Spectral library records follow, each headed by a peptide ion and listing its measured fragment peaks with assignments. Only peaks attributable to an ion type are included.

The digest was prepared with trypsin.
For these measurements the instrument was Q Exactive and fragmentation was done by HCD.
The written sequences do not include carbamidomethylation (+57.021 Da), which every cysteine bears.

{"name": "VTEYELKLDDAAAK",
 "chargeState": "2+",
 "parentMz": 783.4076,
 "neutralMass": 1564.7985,
 "masses": [129.1023, 130.0863, 136.0756, 147.1127, 173.1284, 183.1127, 200.1393, 201.1233, 203.1025, 218.1498, 229.1181, 231.0974, 242.1857, 265.1181, 289.1867, 293.1130, 312.1552, 330.1657, 360.2238, 394.1608, 404.1452, 422.1555, 475.2516, 493.2290, 523.2034, 590.2789, 618.8271, 622.2716, 683.3475, 685.3503, 703.3614, 733.8718, 735.3540, 831.4564, 944.5410, 1073.5858, 1206.5944, 1236.6503, 1365.6892],
 "heights": [100, 33, 25, 73, 41, 58, 15, 52, 9, 55, 21, 22, 9, 18, 19, 29, 58, 22, 39, 13, 9, 12, 19, 11, 17, 24, 28, 12, 22, 13, 57, 26, 9, 53, 43, 35, 10, 25, 16],
 "ann": ["y1-H2O", "y1-NH3", "imm Y", "y1", "a2", "b2-H2O", "y2-H2O", "b2", "internal-TE-CO", "y2", "internal-LD", "internal-TE", "internal-LK", "internal-EY-CO", "y3", "internal-EY", "b3-H2O", "b3", "y4", "internal-TEY", "internal-EYE-H2O", "internal-EYE", "y5", "b4", "internal-TEYE", "y6", "y11++", "b5", "y12++", "y7-H2O", "y7", "y13++", "b6", "y8", "y9", "y10", "b10", "y11", "y12"]}
Certainty: 99%

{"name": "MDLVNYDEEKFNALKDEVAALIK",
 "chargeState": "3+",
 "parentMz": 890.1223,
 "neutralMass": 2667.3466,
 "masses": [185.1647, 201.1231, 213.1595, 214.1182, 219.0795, 229.1180, 245.0766, 247.0743, 250.1182, 256.1651, 260.1965, 278.1130, 279.0970, 327.2025, 328.1859, 332.1632, 344.1444, 360.1581, 373.2804, 374.1183, 393.1397, 431.2318, 444.3175, 459.2267, 493.7961, 515.3547, 522.1838, 573.2690, 614.4230, 743.4657, 780.4630, 840.4819, 844.9803, 858.4921, 909.5037, 967.0183, 967.5217, 986.5869, 1048.5482, 1097.0583, 1099.6730, 1105.5702, 1155.1042, 1170.7122, 1284.7535, 1431.8197],
 "heights": [12, 13, 5, 7, 16, 15, 6, 100, 11, 3, 20, 9, 3, 5, 6, 9, 3, 95, 12, 5, 5, 11, 10, 8, 3, 10, 4, 3, 5, 7, 5, 6, 4, 16, 7, 10, 15, 13, 16, 11, 7, 29, 9, 6, 9, 12],
 "ann": ["internal-LV-CO", "internal-DL-CO", "internal-LV", "internal-VN", "a2", "internal-DL", "internal-DE", "b2", "internal-NY-CO", "internal-AAL", "y2", "internal-NY", "internal-YD", "internal-LVN", "internal-DLV", "a3", "internal-DEV", "b3", "y3", "internal-DEE", "internal-NYD", "a4", "y4", "b4", "y9++", "y5", "internal-NYDE", "b5", "y6", "y7", "y14++", "y8-H2O", "y15++", "y8", "y16++", "y17++", "y17++ M+1", "y9", "y18++", "y19-NH3++", "y10", "y19++", "y20++", "y11", "y12", "y13"]}
Certainty: 99%